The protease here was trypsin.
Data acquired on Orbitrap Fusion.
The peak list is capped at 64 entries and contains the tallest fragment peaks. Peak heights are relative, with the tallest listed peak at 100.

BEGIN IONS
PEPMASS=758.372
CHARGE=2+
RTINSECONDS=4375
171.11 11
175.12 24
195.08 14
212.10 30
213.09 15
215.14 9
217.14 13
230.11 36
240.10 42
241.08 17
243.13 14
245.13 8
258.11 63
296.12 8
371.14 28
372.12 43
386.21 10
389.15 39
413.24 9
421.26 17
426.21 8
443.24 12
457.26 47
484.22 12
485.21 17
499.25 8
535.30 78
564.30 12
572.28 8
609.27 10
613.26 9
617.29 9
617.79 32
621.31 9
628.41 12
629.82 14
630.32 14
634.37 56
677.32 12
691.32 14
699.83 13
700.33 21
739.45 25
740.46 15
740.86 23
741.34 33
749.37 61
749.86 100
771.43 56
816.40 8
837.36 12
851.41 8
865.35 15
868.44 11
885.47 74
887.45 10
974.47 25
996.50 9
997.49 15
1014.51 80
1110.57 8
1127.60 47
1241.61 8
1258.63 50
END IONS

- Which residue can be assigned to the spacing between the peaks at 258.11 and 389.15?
  The difference is 131.04, which corresponds to methionine (M), residue mass 131.04.

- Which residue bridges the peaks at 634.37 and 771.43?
  Gap of 137.06 observed, consistent with residue mass 137.06 for histidine (H).

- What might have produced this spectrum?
  1) QEMLENHVNRFV (prob. 0.99)

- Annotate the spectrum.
  y3 = 421.26, y4 = 535.30, y5 = 634.37, y6 = 771.43, y6++ = 386.21, y7 = 885.47, y7++ = 443.24, y8 = 1014.51, y9 = 1127.60, y9++ = 564.30, y10 = 1258.63, y10++ = 629.82, b2 = 258.11, b3 = 389.15, b11++ = 699.83, y7-NH3 = 868.44, y8-H2O = 996.50, y8-NH3 = 997.49, y8-NH3++ = 499.25, y9-NH3 = 1110.57, y10-NH3 = 1241.61, y10-NH3++ = 621.31, b2-H2O = 240.10, b2-NH3 = 241.08, b3-H2O = 371.14, b3-NH3 = 372.12, b4-H2O = 484.22, b4-NH3 = 485.21, b5-H2O = 613.26, b7-NH3 = 865.35, b10-H2O++ = 617.29, b10-NH3++ = 617.79, b11-NH3++ = 691.32, a2 = 230.11, precursor-H2O++ = 749.37, precursor-NH3++ = 749.86, internal LE-CO = 215.14, internal ML-CO = 217.14, internal LE = 243.13, internal ML = 245.13, y10++ isotope = 630.32, b11++ isotope = 700.33

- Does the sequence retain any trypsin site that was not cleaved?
  Count: 1. Location: after R10.

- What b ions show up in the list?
  b2, b3 and b11.

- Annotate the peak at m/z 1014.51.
  m/z 1014.51: y8, the last 8 residues (ENHVNRFV), charge 1+.

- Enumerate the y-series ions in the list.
  y3, y4, y5, y6, y7, y8, y9 and y10.